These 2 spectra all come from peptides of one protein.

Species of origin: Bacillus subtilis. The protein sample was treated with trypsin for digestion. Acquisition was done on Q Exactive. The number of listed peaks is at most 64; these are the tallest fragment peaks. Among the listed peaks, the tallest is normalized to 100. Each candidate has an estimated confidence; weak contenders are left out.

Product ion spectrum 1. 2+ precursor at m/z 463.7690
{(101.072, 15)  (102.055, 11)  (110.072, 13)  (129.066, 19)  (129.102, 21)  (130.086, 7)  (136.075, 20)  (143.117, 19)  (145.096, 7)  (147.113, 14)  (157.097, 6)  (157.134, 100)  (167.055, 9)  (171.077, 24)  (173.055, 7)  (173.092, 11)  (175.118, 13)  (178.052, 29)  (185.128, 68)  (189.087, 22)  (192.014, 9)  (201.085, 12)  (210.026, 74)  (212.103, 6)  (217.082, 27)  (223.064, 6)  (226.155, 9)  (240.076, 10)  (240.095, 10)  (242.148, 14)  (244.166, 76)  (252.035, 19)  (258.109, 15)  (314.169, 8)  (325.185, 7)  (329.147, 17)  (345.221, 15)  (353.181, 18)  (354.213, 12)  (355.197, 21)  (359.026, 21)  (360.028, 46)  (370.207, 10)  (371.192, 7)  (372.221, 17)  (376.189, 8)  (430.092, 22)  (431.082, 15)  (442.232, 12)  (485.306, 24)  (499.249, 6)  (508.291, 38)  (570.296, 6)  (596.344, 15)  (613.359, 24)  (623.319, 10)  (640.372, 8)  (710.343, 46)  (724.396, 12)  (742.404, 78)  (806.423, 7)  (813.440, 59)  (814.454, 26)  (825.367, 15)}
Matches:
* LAEQIQPK, 99%
Annotation:
a2	157.134
y6	742.404
y2	244.166
b2	185.128
y7	813.440
y4	485.306
y5	613.359
y3-NH3	355.197
y1-H2O	129.102
internal EQI-H2O	353.181
internal AEQ	329.147
y3	372.221
imm. Q	101.072
y5-NH3	596.344
y1	147.113
b4	442.232
y6-H2O	724.396
y3-H2O	354.213
imm. E	102.055
internal QIQ	370.207
y2-H2O	226.155
b3	314.169
y1-NH3	130.086
internal EQI	371.192
internal EQIQ	499.249

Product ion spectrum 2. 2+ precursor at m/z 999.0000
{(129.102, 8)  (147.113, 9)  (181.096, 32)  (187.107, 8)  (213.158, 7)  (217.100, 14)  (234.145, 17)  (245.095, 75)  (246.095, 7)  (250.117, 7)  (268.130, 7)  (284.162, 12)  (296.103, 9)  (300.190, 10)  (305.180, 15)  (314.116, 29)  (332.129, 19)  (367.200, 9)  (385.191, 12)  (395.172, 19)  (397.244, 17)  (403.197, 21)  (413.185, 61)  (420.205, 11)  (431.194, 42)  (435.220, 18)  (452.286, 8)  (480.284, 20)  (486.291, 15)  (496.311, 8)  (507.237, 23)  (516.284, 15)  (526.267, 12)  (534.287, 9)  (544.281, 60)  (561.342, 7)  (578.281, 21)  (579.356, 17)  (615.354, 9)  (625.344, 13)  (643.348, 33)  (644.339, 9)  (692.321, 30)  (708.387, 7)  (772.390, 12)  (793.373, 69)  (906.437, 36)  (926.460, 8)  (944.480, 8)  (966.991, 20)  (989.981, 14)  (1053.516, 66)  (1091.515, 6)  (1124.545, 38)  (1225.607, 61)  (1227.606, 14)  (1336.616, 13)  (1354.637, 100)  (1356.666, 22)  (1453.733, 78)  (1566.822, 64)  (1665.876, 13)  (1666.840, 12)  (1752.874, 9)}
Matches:
* M[+15.9949]PSVLVETAFITNASDASK, 99%
Annotation:
y13	1354.637
y14	1453.733
b2	245.095
y8	793.373
y10	1053.516
y15	1566.822
y12	1225.607
b4-H2O	413.185
b5	544.281
b4	431.194
y11	1124.545
y9	906.437
b6	643.348
b2-CH4SO	181.096
y7	692.321
b3-H2O	314.116
y5	507.237
y6	578.281
b5-CH4SO	480.284
b3	332.129
y2	234.145
internal PSVL	397.244
a5	516.284
y3	305.180
precursor-H2O 2+	989.981
a2	217.100
y13-H2O	1336.616
y16	1665.876
b6-H2O	625.344
internal PSV	284.162
b5-H2O	526.267
b7	772.390
y4	420.205
internal SVL	300.190
b4-CH4SO	367.200
y17	1752.874
y1	147.113
a6	615.354
internal PSVLV	496.311
b9-H2O	926.460
internal SV	187.107
y1-H2O	129.102
b9	944.480
internal VL	213.158
b3-CH4SO	268.130

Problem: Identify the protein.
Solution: N-acetylmuramoyl-L-alanine amidase LytC (lytC, Q02114).

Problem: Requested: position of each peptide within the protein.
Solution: LAEQIQPK (423-430), MPSVLVETAFITNASDASK (455-473).

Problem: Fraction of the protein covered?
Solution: 5% of the protein: 27 of 496 residues.